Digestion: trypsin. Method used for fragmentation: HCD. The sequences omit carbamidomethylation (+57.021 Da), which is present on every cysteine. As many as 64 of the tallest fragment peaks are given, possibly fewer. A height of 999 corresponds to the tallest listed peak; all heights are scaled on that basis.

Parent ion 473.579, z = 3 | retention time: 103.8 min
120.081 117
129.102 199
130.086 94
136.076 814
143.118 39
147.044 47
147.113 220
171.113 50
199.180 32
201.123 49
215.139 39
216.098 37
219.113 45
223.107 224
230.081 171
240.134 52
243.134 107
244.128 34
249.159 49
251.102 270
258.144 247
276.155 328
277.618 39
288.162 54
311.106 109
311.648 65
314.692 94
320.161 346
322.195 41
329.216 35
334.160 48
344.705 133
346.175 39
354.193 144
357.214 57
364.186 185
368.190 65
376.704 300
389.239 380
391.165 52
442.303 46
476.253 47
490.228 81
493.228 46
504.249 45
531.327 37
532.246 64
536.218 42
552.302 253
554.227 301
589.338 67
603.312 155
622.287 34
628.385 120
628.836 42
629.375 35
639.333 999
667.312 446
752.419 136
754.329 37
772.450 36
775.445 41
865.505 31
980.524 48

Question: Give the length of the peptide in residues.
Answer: 11 amino acid residues.

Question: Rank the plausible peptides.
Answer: YM[Oxidation]KDLISYLEK
Est. probability: 99%
Not ruled out: none in contention

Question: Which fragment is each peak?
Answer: 639.333 [y5+], 136.076 [imm. Y], 667.312 [b5+], 389.239 [y3+], 276.155 [y2+], 554.227 [b4+], 251.102 [SY internal], 552.302 [y4+], 258.144 [y2-H2O+], 223.107 [SY-CO internal], 147.113 [y1+], 129.102 [y1-H2O+], 364.186 [ISY internal], 603.312 [b5-CH4SO+], 752.419 [y6+], 311.106 [b2+], 243.134 [LE internal], 130.086 [y1-NH3+], 490.228 [b4-CH4SO+], 357.214 [KDL internal], 391.165 [M[Oxidation]KD internal], 201.123 [IS internal], 334.160 [b5++], 980.524 [y8+], 493.228 [SYLE internal], 504.249 [M[Oxidation]KDL internal], 536.218 [b4-H2O+], 346.175 [ISY-H2O internal], 215.139 [LE-CO internal], 277.618 [b4++], 244.128 [KD internal], 865.505 [y7+]

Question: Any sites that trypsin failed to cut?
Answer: 1, namely after K3.